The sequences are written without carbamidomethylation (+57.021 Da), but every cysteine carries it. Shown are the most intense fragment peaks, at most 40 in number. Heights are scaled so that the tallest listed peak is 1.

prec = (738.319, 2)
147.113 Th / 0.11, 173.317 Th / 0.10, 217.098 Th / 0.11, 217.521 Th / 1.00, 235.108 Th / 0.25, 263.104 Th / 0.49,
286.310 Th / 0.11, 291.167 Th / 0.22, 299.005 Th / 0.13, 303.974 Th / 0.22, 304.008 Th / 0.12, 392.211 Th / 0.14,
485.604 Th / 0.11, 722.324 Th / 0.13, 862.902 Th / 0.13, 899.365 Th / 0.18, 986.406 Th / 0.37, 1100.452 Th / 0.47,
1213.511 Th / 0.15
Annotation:
147.113	y_1+ +K
291.167	y_3+ +SG
392.211	y_4+ +T
899.365	y_8+
986.406	y_9+ +S
1100.452	y_10+ +N
1213.511	y_11+ +L
263.104	b_2+ +FD
235.108	a_2+
Putative IDs:
  FDLNSDNYDTSGK	99%
Modifications: none
Molecular formula: C62H90N16O26
Theoretical neutral mass: 1474.6212 Da
Matched intensity: 52%
Cleavages seen: 7 of 12
Residues whose order the peaks leave open: F1-D2, D6-D9, S11-G12

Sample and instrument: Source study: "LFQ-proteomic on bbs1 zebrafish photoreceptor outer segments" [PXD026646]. The sample material stems from Danio rerio. Recorded for this sample: material: photoreceptor outer segments (retina); genotype: bbs1 knockout; time: adult, 5 months; extract: sucrose gradient enriched outer segments. For digestion, trypsin was used. The fragmentation method was HCD, and the measurements were made on Q Exactive HF.